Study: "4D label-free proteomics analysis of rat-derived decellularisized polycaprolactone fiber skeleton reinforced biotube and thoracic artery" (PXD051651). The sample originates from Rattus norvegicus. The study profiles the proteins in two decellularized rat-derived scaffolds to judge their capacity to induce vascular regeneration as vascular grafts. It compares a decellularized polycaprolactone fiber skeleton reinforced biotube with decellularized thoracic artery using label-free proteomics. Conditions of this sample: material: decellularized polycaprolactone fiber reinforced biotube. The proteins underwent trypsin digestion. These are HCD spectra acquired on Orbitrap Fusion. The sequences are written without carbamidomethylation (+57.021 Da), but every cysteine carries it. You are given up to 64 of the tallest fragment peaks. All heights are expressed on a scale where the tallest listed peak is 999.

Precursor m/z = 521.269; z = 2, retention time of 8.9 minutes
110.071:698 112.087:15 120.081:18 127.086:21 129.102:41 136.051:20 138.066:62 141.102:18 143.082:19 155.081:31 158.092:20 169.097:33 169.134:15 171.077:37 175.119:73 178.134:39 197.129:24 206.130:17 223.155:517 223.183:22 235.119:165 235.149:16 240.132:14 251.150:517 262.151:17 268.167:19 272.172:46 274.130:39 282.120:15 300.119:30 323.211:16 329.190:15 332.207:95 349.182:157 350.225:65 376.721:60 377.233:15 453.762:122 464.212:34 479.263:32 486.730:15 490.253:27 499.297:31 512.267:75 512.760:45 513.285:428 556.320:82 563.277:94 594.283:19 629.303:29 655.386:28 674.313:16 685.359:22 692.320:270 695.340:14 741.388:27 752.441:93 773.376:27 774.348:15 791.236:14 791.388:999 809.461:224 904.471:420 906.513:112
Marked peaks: {"y_1": 175.119, "y_2": 262.151, "y_3": 349.182, "y_4": 464.212, "y_5": 563.277, "y_6": 692.320, "y_7": 791.388, "y_8": 904.471, "b_2": 251.150, "b_4": 479.263, "b_4^2": 240.132, "y_1-NH3": 158.092, "y_6-H2O": 674.313, "y_7-H2O": 773.376, "b_3-H2O": 332.207, "a_2": 223.155, "prec-H2O^2": 512.267, "prec-NH3^2": 512.760, "immonium H": 110.071, "immonium R-NH3": 112.087}
Matches:
1. HLVEVDSSR: 0.99
PTMs: none; Calculated mass: 1040.5251 Da; Backbone bonds with an ion: 8 of 8; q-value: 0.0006; From protein: Lamin B2 (Lmnb2, D3ZLC1); Position in protein: 236-244; Organism: Rattus norvegicus